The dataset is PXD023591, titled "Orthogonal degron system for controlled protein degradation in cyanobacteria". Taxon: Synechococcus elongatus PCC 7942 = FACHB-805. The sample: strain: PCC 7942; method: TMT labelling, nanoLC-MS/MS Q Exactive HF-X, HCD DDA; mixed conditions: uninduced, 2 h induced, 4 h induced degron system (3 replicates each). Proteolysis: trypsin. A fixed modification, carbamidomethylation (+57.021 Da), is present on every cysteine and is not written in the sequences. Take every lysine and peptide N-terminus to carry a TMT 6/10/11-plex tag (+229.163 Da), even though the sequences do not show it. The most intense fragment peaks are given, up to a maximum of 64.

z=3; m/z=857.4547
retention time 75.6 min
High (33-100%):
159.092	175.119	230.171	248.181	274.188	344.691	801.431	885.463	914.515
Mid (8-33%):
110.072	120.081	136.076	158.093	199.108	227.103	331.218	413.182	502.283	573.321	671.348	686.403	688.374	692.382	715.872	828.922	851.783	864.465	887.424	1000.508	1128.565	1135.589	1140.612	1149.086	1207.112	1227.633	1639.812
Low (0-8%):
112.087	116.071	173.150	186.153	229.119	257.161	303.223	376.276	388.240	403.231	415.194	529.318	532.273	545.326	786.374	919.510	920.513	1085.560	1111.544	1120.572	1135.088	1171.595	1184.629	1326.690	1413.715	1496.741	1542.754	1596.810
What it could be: {"TGNALDLPEWVQLTDREEVR": "confident"}
Modified residues: only the fixed ones; Precursor mass error: +3.2 ppm; Bond coverage: 14 of 19; Organism: Synechococcus elongatus
Peak assignments: 175.12 -> y1 | 274.19 -> y2 | 403.23 -> y3 | 532.27 -> y4 | 688.37 -> y5 | 344.69 -> y5++ | 715.87 -> y11++ | 828.92 -> y13++ | 885.46 -> y14++ | 1120.57 -> y19++ | 331.22 -> b1 | 388.24 -> b2 | 502.28 -> b3 | 573.32 -> b4 | 686.40 -> b5 | 801.43 -> b6 | 914.52 -> b7 | 1140.61 -> b9 | 1326.69 -> b10 | 1149.09 -> b18++ | 158.09 -> y1-NH3 | 257.16 -> y2-NH3 | 671.35 -> y5-NH3 | 786.37 -> y6-NH3 | 887.42 -> y7-NH3 | 1000.51 -> y8-NH3 | 1128.57 -> y9-NH3 | 1227.63 -> y10-NH3 | 1413.72 -> y11-NH3 | 1542.75 -> y12-NH3 | 1639.81 -> y13-NH3 | 303.22 -> a1 | 545.33 -> a4 | 851.78 -> prec-NH3+++ | 199.11 -> internal-PE-CO | 227.10 -> internal-PE | 229.12 -> internal-LD | 413.18 -> internal-PEW | 415.19 -> internal-REE | 112.09 -> imm R-NH3 | 159.09 -> imm W | 230.17 -> whole tag